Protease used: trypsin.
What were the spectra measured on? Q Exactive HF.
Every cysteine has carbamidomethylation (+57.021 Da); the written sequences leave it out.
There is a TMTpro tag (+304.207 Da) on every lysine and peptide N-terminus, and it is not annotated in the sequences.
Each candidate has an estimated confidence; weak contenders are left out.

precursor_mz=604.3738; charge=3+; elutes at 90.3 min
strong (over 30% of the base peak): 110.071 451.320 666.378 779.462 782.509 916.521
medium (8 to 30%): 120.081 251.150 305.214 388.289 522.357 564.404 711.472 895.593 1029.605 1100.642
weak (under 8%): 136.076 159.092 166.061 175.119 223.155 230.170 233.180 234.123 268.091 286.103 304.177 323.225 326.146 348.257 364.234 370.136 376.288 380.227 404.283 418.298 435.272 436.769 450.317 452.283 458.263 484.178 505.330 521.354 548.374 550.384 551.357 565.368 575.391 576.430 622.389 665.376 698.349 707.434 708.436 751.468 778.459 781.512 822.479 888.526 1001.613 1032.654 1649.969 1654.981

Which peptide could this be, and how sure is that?
VFDIHLAFLK (0.99)

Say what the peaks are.
451.320 y1 | 564.404 y2 | 711.472 y3 | 782.509 y4 | 895.593 y5 | 1032.654 y6 | 404.283 b1 | 666.378 b3 | 779.462 b4 | 916.521 b5 | 1029.605 b6 | 1100.642 b7 | 376.288 a1 | 751.468 a4 | 888.526 a5 | 1001.613 a6 | 223.155 IH-CO internal | 251.150 IH internal | 364.234 IHL internal | 435.272 IHLA internal | 110.071 Imm-H | 120.081 Imm-F | 305.214 whole tag

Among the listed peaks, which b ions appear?
b1, b3, b4, b5, b6 and b7.

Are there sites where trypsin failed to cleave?
No missed cleavages.